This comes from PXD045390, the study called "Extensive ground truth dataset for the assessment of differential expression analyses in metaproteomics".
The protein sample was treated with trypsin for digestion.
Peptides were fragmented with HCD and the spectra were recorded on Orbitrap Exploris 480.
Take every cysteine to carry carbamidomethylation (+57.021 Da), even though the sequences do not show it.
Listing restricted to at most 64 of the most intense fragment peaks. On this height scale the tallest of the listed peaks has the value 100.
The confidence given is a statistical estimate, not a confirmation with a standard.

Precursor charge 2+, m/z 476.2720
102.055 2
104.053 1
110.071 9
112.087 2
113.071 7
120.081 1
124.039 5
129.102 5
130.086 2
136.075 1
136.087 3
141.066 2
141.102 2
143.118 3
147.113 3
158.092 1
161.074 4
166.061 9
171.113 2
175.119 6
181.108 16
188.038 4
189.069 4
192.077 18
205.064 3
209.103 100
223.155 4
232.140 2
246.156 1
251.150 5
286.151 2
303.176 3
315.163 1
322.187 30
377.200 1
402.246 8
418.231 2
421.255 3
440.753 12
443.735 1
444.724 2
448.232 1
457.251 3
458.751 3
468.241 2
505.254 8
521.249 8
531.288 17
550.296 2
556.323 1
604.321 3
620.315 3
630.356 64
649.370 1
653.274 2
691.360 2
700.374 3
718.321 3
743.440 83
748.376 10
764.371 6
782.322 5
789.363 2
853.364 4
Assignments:
175.12 y1
232.14 y2
303.18 y3
402.25 y4
531.29 y5
630.36 y6
743.44 y7
440.75 y8++
209.10 b2
322.19 b3
421.26 b4
550.30 b5
649.37 b6
158.09 y1-NH3
286.15 y3-NH3
181.11 a2
143.12 int(VA-CO)
171.11 int(VA)
223.16 int(HI-CO)
251.15 int(HI)
102.06 imm. E
110.07 imm. H
112.09 imm. R-NH3
Assignment: AHIVEVAGR (prob. 0.99)
Molecular formula: C41H70N14O12 | Backbone bonds with an ion: 8 of 8 | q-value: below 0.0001 | Residues the ladder does not order: none